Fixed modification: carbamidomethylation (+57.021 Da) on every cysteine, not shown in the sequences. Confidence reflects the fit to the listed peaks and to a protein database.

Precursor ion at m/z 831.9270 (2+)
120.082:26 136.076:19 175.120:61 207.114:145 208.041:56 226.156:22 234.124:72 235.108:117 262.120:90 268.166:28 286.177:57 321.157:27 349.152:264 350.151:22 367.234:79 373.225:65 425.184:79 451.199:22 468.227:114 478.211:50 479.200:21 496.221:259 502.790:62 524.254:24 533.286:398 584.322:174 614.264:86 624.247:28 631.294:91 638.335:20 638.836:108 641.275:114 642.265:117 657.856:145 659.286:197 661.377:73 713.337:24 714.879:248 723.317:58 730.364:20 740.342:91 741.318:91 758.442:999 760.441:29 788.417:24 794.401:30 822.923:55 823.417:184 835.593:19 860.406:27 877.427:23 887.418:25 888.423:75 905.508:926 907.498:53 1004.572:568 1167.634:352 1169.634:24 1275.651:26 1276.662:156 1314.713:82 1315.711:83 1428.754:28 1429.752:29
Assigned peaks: 175.120 y1 +R; 533.286 y4 +PFN; 661.377 y5 +K; 758.442 y6 +P; 905.508 y7 +F; 1004.572 y8 +V; 502.790 y8++; 1167.634 y9 +Y; 584.322 y9++; 1314.713 y10 +F; 657.856 y10++; 1428.754 y11 +N; 714.879 y11++; 788.417 y12++ +F; 235.108 b2 +SF; 349.152 b3 +N; 496.221 b4 +F; 659.286 b5 +Y; 478.211 b4-H2O; 479.200 b4-NH3; 641.275 b5-H2O; 642.265 b5-NH3; 740.342 b6-H2O; 887.418 b7-H2O; 207.114 a2; 321.157 a3; 468.227 a4; 631.294 a5; 822.923 p-H2O++; 823.417 p-NH3++; 226.156 int. PK; 234.124 int. FN-CO; 262.120 int. FN; 373.225 int. FPK; 425.184 int. NFY; 524.254 int. NFYV; 120.082 immonium F; 136.076 immonium Y; 1315.711 y10 M+1; 1429.752 y11 M+1
Top hit: SFNFYVFPKPFNR
Probability correct: 99%
Other candidates: none in contention
Mods: none
Molecular formula: C83H111N19O18
Calculated mass: 1661.8354 Da
Precursor error: +2.4 ppm
Backbone bonds with an ion: 10 of 12
Source protein: Poly(A)-specific ribonuclease PARN (PARN, O95453)
Residues: 87-99
Protein's organism: Homo sapiens
Residues the ladder does not order: P10-N12

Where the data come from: Sample origin: Homo sapiens. The protease used was trypsin. Fragmentation type: HCD.